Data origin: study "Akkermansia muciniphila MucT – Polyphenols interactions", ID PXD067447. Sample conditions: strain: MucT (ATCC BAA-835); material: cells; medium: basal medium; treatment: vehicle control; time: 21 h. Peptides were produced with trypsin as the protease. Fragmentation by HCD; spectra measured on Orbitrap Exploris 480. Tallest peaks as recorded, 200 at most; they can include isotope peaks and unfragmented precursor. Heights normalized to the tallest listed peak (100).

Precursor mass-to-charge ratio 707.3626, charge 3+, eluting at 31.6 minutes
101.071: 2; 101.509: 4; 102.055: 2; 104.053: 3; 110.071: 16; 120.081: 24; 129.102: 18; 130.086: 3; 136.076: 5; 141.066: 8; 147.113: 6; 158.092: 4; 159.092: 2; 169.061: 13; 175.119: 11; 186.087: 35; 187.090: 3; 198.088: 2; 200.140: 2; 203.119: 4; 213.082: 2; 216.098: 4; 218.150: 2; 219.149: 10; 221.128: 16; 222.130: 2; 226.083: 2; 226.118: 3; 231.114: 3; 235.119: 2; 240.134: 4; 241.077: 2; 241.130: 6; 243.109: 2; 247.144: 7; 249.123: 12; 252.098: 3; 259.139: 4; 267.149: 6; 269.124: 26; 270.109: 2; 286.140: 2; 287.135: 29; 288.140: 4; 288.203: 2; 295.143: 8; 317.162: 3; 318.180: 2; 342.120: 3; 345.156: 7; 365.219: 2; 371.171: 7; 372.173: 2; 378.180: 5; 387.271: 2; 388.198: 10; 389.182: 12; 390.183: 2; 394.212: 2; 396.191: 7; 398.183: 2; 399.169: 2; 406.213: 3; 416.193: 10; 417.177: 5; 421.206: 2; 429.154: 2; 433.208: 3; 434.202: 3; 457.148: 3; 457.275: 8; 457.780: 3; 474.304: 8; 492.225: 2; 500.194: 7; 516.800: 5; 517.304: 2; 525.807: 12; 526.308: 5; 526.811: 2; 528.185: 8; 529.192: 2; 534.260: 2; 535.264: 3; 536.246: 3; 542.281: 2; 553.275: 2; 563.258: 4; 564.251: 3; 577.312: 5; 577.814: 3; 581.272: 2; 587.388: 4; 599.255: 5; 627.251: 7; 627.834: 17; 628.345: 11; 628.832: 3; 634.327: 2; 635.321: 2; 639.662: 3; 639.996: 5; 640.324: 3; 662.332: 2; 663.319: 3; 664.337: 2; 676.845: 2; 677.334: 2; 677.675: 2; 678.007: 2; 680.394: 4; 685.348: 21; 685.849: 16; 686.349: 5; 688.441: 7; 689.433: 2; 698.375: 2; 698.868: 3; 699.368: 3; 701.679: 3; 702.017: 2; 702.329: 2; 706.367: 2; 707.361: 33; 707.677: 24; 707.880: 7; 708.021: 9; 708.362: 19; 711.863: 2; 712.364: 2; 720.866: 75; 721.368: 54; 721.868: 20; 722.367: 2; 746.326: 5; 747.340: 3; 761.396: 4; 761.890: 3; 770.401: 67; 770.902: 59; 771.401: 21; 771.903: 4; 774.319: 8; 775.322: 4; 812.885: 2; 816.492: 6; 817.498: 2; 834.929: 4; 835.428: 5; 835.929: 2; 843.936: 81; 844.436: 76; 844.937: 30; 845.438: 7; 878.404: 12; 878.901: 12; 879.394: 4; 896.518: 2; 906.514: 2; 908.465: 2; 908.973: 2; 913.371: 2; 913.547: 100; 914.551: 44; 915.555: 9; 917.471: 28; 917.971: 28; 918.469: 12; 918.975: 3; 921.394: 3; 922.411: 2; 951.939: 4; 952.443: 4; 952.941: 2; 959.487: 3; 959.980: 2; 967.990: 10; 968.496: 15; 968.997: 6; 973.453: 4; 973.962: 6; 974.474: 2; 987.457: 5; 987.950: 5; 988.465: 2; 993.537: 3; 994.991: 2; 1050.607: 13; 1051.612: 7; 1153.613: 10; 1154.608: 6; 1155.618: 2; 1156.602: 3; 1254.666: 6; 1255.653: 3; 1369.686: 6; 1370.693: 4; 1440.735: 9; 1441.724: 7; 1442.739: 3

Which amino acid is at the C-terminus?
Arginine [R].

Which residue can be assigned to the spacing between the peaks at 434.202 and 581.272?
Between the peaks lies a gap of 147.070, matching phenylalanine (F), for which the residue mass is 147.068.

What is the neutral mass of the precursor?
M = (m/z − 1.00728) × 3 = 2119.066 Da.

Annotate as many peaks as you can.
[(175.119, "y1"), (288.203, "y2"), (387.271, "y3"), (474.304, "y4"), (587.388, "y5"), (688.441, "y6"), (816.492, "y7"), (913.547, "y8"), (457.275, "y8^2+"), (1050.607, "y9"), (525.807, "y9^2+"), (1153.613, "y10"), (577.312, "y10^2+"), (1254.666, "y11"), (627.834, "y11^2+"), (1369.686, "y12"), (685.348, "y12^2+"), (1440.735, "y13"), (720.866, "y13^2+"), (770.401, "y14^2+"), (843.936, "y15^2+"), (917.471, "y16^2+"), (967.990, "y17^2+"), (186.087, "b2"), (287.135, "b3"), (434.202, "b4"), (581.272, "b5"), (896.518, "y8-NH3"), (516.800, "y9-H2O^2+"), (711.863, "y13-H2O^2+"), (761.396, "y14-H2O^2+"), (834.929, "y15-H2O^2+"), (835.428, "y15-NH3^2+"), (908.465, "y16-H2O^2+"), (959.487, "y17-NH3^2+"), (169.061, "b2-NH3"), (269.124, "b3-H2O"), (270.109, "b3-NH3"), (416.193, "b4-H2O"), (417.177, "b4-NH3"), (563.258, "b5-H2O"), (564.251, "b5-NH3"), (662.332, "b6-H2O"), (663.319, "b6-NH3"), (158.092, "a2"), (259.139, "a3"), (553.275, "a5"), (701.679, "parent-NH3^3+"), (707.361, "parent^3+"), (198.088, "internal NT-H2O"), (213.082, "internal CH-CO"), (216.098, "internal NT"), (219.149, "internal FV-CO"), (221.128, "internal TF-CO"), (226.118, "internal PQ"), (231.114, "internal TF-H2O"), (235.119, "internal HP"), (241.077, "internal CH"), (247.144, "internal FV"), (249.123, "internal TF"), (267.149, "internal FF-CO"), (286.140, "internal VAD"), (295.143, "internal FF"), (318.180, "internal FVA"), (342.120, "internal TCH"), (378.180, "internal TFF-H2O"), (394.212, "internal FFV"), (396.191, "internal TFF"), (433.208, "internal FVAD"), (457.148, "internal DTCH"), (101.071, "Imm-Q"), (110.071, "Imm-H"), (120.081, "Imm-F"), (187.090, "b2 iso1"), (222.130, "internal TF-CO iso1"), (288.140, "b3 iso1"), (457.780, "y8^2+ iso1"), (517.304, "y9-H2O^2+ iso1"), (526.308, "y9^2+ iso1"), (526.811, "y9^2+ iso2"), (577.814, "y10^2+ iso1"), (685.849, "y12^2+ iso1"), (686.349, "y12^2+ iso2"), (702.017, "parent-NH3^3+ iso1"), (712.364, "y13-H2O^2+ iso1"), (721.368, "y13^2+ iso1"), (721.868, "y13^2+ iso2"), (722.367, "y13^2+ iso3"), (770.902, "y14^2+ iso1"), (771.401, "y14^2+ iso2"), (771.903, "y14^2+ iso3"), (817.498, "y7 iso1"), (835.929, "y15-NH3^2+ iso1"), (844.436, "y15^2+ iso1"), (844.937, "y15^2+ iso2"), (845.438, "y15^2+ iso3"), (908.973, "y16-H2O^2+ iso1"), (914.551, "y8 iso1"), (915.555, "y8 iso2"), (917.971, "y16^2+ iso1"), (918.469, "y16^2+ iso2"), (918.975, "y16^2+ iso3"), (968.496, "y17^2+ iso1"), (968.997, "y17^2+ iso2"), (1051.612, "y9 iso1"), (1154.608, "y10 iso1"), (1155.618, "y10 iso2"), (1370.693, "y12 iso1")]

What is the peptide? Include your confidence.
ANTFFVADTCHPQTISVIR
Probability: 90%

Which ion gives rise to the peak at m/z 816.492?
m/z: 816.492 | Ion: y7 | Description: the last 7 residues (QTISVIR), charge 1+

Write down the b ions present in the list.
b2, b3, b4 and b5.

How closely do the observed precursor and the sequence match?
Compared with the calculated m/z (707.3580), the error amounts to +6.6 ppm.

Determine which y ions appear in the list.
y1, y2, y3, y4, y5, y6, y7, y8, y9, y10, y11, y12, y13, y14, y15, y16 and y17.